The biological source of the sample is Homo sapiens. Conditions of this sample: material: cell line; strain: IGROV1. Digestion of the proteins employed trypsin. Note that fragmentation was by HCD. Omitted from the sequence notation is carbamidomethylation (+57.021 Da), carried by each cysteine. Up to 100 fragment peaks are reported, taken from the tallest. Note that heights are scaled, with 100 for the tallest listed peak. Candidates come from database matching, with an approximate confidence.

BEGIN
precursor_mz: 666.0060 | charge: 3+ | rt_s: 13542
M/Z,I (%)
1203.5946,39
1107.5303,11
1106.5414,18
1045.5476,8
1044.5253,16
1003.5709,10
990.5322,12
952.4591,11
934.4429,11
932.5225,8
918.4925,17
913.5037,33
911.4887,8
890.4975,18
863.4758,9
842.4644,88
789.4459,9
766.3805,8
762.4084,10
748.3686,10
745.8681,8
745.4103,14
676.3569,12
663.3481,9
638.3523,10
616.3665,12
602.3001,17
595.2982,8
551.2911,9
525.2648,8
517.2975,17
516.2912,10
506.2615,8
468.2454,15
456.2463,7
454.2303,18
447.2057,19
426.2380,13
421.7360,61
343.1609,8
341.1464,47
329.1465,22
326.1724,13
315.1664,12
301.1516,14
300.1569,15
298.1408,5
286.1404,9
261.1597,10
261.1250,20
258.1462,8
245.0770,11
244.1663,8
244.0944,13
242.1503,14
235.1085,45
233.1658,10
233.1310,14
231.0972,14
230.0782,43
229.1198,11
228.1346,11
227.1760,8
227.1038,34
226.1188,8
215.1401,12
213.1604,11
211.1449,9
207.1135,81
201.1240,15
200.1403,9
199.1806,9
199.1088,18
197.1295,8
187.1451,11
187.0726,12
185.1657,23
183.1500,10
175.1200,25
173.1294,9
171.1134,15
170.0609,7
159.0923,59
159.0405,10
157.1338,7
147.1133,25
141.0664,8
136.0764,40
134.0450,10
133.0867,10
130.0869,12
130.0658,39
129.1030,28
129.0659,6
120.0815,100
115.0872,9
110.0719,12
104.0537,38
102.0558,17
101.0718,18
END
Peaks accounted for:
mz,ion
147.1133,y1 +K
517.2975,y5
616.3665,y6 +V
745.4103,y7 +E
842.4644,y8 +P
421.7360,y8++
913.5037,y9 +A
745.8681,y13++
235.1085,b2 +SF
506.2615,b5 +IGT
766.3805,b7 +PY
952.4591,b8 +W
129.1030,y1-H2O
130.0869,y1-NH3
258.1462,y2-H2O
130.0658,y2-NH3++
748.3686,b7-H2O
934.4429,b8-H2O
207.1135,a2
171.1134,IG internal
199.1088,TP internal
201.1240,EV-CO internal
227.1038,PE internal
229.1198,EV internal
233.1310,PY-CO internal
233.1658,FI-CO internal
242.1503,VAA internal
261.1250,PY internal
261.1597,FI internal
298.1408,APE internal
300.1569,EVA internal
326.1724,PEV internal
447.2057,PYW internal
468.2454,PEVAA internal
102.0558,imm E
104.0537,imm M
120.0815,imm F
136.0764,imm Y
159.0923,imm W
Top candidate: SFIGTPYWMAPEVAAVEK (confidence 0.99)
Modifications: none
Chemical formula: C94H138N20O26S
Protein: Mitogen-activated protein kinase kinase kinase kinase 5 (MAP4K5, Q9Y4K4)
Protein positions: 174-191
Order not fixed by the main ion series: S1-F2, I3-T5, P6-Y7, A14-E17